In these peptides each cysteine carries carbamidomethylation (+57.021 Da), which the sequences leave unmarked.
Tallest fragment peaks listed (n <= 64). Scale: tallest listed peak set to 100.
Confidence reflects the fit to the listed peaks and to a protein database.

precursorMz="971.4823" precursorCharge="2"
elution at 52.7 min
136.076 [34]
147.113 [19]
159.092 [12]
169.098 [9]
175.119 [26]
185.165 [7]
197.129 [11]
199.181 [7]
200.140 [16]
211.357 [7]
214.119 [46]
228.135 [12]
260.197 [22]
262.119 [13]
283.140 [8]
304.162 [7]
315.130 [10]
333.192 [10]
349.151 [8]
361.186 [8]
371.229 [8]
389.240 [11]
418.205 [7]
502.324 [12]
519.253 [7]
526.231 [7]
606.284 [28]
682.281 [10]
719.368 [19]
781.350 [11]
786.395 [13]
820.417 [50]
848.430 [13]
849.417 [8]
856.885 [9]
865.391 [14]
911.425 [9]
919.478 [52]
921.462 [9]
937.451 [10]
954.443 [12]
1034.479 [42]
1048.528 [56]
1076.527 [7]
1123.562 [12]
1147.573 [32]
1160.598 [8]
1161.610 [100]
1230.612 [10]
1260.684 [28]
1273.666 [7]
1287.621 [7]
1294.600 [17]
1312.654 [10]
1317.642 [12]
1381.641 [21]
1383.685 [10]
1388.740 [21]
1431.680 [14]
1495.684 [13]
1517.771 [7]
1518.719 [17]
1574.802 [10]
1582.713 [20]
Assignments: y1 +R (175.119), y2 +E (304.162), y3 +N (418.205), y4 +T (519.253), y5 +S (606.284), y6 +L (719.368), y7 +T (820.417), y8 +V (919.478), y9 +E (1048.528), y10 +L (1161.610), y11 +V (1260.684), y12 +Q (1388.740), y13 +E (1517.771), y14 +G (1574.802), b6 (682.281), b7 +V (781.350), internal QV-CO (200.140), internal QV (228.135), internal GEQ (315.130), immonium Y (136.076)
Leading candidate: FGYGEQVLEVTLSTNER (prob. 0.99)
Chemical formula: C85H132N22O30; Precursor mass error: +1.1 ppm; Matched intensity: 47%; Backbone bonds with an ion: 14 of 16; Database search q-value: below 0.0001; Protein match: Acetyl/propionyl/methylcrotonyl-CoA carboxylase subunit alpha (accC1, Q0KF85); Residues: 516-532; Organism: Cupriavidus necator

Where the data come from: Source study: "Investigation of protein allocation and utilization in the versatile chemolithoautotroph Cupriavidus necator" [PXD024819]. Origin (species): Cupriavidus necator H16. Recorded for this sample: strain: H16 (DSM 428); genome: GCA_000009285.2; material: whole cells; setting: chemostat steady state; medium: minimal medium, ammonium limitation (fructose carbon source); dilution rate: 0.20 per hour. Enzymatic digestion was performed using trypsin. Tandem mass spectra were obtained on Q Exactive HF by means of HCD fragmentation.